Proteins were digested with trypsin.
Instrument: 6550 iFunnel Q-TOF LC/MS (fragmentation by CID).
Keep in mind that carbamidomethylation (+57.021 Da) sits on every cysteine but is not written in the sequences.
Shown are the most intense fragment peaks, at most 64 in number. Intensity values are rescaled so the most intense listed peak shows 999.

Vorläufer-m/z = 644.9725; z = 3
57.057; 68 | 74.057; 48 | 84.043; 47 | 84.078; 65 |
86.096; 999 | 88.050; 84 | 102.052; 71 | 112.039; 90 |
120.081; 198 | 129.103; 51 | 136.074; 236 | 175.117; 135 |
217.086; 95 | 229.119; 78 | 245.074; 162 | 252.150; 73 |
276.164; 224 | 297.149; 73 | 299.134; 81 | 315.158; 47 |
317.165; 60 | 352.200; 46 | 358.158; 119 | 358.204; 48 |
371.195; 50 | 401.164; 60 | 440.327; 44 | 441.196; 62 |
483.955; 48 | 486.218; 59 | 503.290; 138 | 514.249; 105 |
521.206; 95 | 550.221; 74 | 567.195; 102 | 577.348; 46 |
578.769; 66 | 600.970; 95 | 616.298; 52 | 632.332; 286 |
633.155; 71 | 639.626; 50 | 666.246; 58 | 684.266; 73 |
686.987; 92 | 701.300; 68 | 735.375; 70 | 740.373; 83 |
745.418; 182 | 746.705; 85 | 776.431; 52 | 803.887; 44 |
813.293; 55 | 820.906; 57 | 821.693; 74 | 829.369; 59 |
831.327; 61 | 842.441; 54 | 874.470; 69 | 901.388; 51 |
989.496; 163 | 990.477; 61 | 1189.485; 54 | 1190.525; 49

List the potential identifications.
1. YYGGNEFIDEIENLTR (confidence 0.99)

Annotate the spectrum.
{"imm(L/I)": 86.096, "y5": 632.332, "imm(Y)": 136.074, "y2": 276.164, "imm(F)": 120.081, "y6": 745.418, "y8": 989.496, "int. DE": 245.074, "y4": 503.290, "y1": 175.117, "int. IDE": 358.158, "a2": 299.134, "int. ID": 229.119, "y4++": 252.150, "b6": 684.266, "y7": 874.470, "b7": 831.327, "int. EIEN": 486.218, "b6-H2O": 666.246, "imm(E-H2O)": 84.043, "y14++": 803.887}

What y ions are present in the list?
y1, y2, y4, y5, y6, y7, y8 and y14.

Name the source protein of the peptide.
Serine hydroxymethyltransferase (L484_026837, W9RUJ2, Morus notabilis), residues 68 to 83.